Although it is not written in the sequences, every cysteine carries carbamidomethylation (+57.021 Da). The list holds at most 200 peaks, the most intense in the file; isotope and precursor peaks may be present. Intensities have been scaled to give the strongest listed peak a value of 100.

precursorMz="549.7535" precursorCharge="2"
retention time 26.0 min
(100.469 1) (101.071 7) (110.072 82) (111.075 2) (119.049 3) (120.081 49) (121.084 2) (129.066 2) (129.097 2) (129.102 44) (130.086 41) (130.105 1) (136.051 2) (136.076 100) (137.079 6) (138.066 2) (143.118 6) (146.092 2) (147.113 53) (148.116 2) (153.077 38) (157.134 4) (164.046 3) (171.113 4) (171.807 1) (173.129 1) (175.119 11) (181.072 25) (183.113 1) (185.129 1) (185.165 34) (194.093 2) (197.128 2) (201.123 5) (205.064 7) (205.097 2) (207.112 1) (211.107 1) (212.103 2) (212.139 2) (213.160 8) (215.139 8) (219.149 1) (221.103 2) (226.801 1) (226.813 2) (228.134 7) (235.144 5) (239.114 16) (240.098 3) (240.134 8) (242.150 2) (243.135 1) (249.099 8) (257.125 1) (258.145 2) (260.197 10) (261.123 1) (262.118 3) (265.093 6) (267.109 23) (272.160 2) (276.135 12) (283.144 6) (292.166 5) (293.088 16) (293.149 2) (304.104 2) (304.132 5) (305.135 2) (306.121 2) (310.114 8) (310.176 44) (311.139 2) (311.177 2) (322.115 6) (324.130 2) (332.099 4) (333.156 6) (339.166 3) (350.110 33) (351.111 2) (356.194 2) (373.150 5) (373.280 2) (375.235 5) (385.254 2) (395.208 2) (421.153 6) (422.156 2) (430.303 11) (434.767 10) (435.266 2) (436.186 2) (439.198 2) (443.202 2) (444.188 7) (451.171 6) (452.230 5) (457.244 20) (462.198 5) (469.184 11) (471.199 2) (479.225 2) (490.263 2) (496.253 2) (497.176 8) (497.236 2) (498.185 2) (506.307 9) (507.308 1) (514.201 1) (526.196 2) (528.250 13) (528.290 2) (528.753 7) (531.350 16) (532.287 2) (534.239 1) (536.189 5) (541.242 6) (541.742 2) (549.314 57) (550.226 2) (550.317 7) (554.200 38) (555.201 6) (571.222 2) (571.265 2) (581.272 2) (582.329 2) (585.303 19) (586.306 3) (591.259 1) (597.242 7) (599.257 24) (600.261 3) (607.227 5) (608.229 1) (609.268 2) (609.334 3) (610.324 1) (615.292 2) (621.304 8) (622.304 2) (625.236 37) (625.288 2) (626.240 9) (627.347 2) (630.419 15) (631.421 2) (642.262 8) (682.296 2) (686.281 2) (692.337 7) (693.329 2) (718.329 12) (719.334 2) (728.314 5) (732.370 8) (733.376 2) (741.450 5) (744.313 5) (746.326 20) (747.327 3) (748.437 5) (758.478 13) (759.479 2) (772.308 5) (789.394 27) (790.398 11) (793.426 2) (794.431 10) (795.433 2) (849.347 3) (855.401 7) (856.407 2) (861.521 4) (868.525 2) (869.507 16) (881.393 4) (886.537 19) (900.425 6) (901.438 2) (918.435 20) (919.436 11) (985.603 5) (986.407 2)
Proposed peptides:
1. [Carbamyl]-HEGFGAFYK 90%
Error: -0.5 ppm; Explained intensity: 44%; Bond coverage: 8 of 8; Stretches of unproven order: none
Fragment matches:
101.071	int GA-CO
110.072	imm H
111.075	imm H isotope
120.081	imm F
121.084	imm F isotope
129.066	int GA
129.102	y1-H2O
130.086	y1-NH3
130.105	y1-H2O isotope
136.076	imm Y
137.079	imm Y isotope
147.113	y1
148.116	y1 isotope
153.077	a1
181.072	b1
205.097	int GF
262.118	int GFG
276.135	int FGA
283.144	int FY-CO
292.166	y2-H2O
310.114	b2
310.176	y2
311.139	int FY
311.177	y2 isotope
333.156	int GFGA
439.198	int GAFY
457.244	y3
514.201	b4
541.242	precursor-NH3++
541.742	precursor-NH3++ isotope
571.222	b5
585.303	y5
586.306	y5 isotope
642.262	b6
732.370	y6
733.376	y6 isotope
789.394	y7
790.398	y7 isotope
900.425	y8-H2O
918.435	y8
919.436	y8 isotope

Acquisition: Sample organism: Mus musculus. Experimental condition: strain: NIH3T3; material: cell lysate; extract: biotinylated 20(S)-hydroxycholesterol probe pulldown. Proteins were proteolysed with trypsin. Spectra were acquired by HCD fragmentation.